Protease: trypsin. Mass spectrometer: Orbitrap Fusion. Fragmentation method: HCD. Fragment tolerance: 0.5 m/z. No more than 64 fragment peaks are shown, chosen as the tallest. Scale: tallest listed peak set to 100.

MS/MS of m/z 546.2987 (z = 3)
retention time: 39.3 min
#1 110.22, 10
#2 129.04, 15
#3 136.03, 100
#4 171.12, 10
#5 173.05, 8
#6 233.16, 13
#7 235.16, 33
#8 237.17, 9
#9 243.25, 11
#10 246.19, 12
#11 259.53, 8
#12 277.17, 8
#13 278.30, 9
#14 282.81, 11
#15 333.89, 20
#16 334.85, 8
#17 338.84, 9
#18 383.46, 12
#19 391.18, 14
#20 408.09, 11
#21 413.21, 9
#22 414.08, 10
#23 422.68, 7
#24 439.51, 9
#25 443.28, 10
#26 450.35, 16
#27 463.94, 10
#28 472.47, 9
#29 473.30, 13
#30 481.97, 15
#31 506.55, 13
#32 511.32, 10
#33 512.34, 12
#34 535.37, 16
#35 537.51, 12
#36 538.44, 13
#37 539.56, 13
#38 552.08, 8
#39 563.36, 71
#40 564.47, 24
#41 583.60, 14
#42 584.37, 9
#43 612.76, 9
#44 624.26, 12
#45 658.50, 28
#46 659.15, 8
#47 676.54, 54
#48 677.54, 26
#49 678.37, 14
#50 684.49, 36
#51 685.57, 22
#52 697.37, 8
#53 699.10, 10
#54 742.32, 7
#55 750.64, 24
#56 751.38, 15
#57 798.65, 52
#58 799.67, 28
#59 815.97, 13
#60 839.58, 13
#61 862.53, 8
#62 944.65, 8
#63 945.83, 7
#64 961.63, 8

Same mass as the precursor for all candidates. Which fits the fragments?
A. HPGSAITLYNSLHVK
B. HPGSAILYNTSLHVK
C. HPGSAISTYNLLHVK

B.

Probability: 99%
Peak labels: {"Y immonium": 136.03, "b6": 563.36, "b7": 676.54, "y7": 798.65, "y6": 684.49, "b2": 235.16, "b7-H2O": 658.50, "y7 13C": 799.67, "b7 13C": 677.54, "y14^2": 750.64, "b6 13C": 564.47, "a6": 535.37, "b5": 450.35, "y5": 583.60, "b8": 839.58, "y3": 383.46, "y2": 246.19, "H immonium": 110.22, "b7^2": 338.84, "y8": 961.63, "y8-NH3": 944.65}